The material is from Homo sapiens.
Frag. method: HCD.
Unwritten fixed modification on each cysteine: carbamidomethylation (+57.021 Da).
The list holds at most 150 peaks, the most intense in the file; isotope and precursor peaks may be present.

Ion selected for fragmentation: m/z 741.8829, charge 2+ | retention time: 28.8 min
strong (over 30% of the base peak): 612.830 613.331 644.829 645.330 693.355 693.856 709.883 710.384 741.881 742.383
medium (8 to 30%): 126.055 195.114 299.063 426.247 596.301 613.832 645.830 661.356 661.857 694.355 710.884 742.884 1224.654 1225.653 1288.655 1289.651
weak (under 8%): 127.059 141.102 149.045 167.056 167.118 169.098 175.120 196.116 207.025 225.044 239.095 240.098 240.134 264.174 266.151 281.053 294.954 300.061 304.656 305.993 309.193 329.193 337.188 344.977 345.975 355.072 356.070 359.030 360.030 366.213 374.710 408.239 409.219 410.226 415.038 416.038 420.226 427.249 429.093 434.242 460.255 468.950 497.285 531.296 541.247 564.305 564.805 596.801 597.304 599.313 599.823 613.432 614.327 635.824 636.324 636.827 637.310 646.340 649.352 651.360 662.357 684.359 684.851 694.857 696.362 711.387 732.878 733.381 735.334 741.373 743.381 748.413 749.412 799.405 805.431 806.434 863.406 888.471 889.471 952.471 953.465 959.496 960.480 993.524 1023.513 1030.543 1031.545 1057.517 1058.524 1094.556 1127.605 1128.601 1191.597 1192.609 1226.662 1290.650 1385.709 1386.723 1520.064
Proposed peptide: PPPPAAM[Oxidation]GPPGAPPGR
ID confidence: high, 99%
Chemical formula: C66H103N19O18S
Mass error: +4.3 ppm
Explained intensity: 92%
Bonds covered: 12 of 15
Residues whose order the peaks leave open: P4-A5, P10-G11, P14-G15
Peak labels: y1 (175.120), y3 (329.193), y4 (426.247), y5 (497.285), y7 (651.360), y8 (748.413), y8++ (374.710), y9 (805.431), y10 (952.471), y11 (1023.513), y13 (1191.597), y13++ (596.301), y14 (1288.655), y14++ (644.829), y15 (1385.709), y15++ (693.355), b2 (195.114), b5 (460.255), b6 (531.296), b12 (1057.517), y4-H2O (408.239), y4-NH3 (409.219), y10-CH4SO (888.471), y12-CH4SO (1030.543), y13-CH4SO (1127.605), y13-CH4SO++ (564.305), y14-CH4SO (1224.654), y14-CH4SO++ (612.830), y15-CH4SO++ (661.356), b12-CH4SO (993.524), a2 (167.118), a3 (264.174), parent-CH4SO++ (709.883), parent-H2O++ (732.878), parent++ (741.881), int(PA-CO) (141.102), int(PA) (169.098), int(PAA) (240.134), int(PPA) (266.151), int(PPAA) (337.188), int(PPGAP) (420.226), int(PPPAA) (434.242), int(PPAAM[Oxidation]G) (541.247), b2 isotope (196.116), y4-NH3 isotope (410.226), y4 isotope (427.249), y13-CH4SO++ isotope (564.805), y13++ isotope (596.801), y13++ 2nd isotope (597.304), y14-CH4SO++ isotope (613.331), y14-CH4SO++ 2nd isotope (613.832), y14++ isotope (645.330), y14++ 2nd isotope (645.830), y15-CH4SO++ isotope (661.857), y15-CH4SO++ 2nd isotope (662.357), y15++ isotope (693.856), y15++ 2nd isotope (694.355), y15++ 3rd isotope (694.857), parent-CH4SO++ isotope (710.384), parent-CH4SO++ 2nd isotope (710.884), parent-CH4SO++ 3rd isotope (711.387), parent-H2O++ isotope (733.381), parent++ isotope (742.383), parent++ 2nd isotope (742.884), parent++ 3rd isotope (743.381), y8 isotope (749.412), y9 isotope (806.434), y10-CH4SO isotope (889.471), y12-CH4SO isotope (1031.545), b12 isotope (1058.524), y13-CH4SO isotope (1128.601), y13 isotope (1192.609), y14-CH4SO isotope (1225.653), y14-CH4SO 2nd isotope (1226.662), y14 isotope (1289.651), y14 2nd isotope (1290.650), y15 isotope (1386.723)